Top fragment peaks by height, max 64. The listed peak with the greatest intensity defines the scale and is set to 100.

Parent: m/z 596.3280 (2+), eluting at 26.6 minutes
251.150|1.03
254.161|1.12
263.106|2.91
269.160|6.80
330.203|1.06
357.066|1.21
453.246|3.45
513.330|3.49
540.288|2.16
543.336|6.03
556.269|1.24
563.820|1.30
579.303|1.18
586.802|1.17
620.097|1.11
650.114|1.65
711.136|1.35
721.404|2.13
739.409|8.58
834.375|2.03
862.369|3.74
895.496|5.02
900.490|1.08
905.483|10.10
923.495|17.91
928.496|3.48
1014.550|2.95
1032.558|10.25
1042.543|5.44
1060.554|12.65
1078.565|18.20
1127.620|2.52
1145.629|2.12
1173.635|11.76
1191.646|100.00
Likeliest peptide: LPRSPTSPSHL [probable, 90%]
Modified residues: none
Molecular formula: C52H86N16O16
Precursor error: +0.6 ppm
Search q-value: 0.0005
Ions assigned: 1191.646 [parent]; 1078.565 [y10]; 923.495 [b9]; 1060.554 [b10]; 1032.558 [a10]; 905.483 [b9-H2O]; 739.409 [b7]; 269.160 [y2]; 1042.543 [b10-H2O]; 895.496 [a9]; 453.246 [y4]; 721.404 [b7-H2O]; 251.150 [y2-H2O]

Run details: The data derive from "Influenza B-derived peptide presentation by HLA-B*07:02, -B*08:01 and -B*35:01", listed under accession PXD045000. The analysed material came from Homo sapiens. Recorded for this sample: strain: C1R.B*07:02; material: B-lymphoblastoid cells; genotype: transfected with HLA-B*07:02; treatment: uninfected; extract: HLA class I peptides immunopurified with W6/32 antibody; fraction: pool 2. Proteolytic digestion was not part of the sample preparation. Acquisition was done on Q Exactive.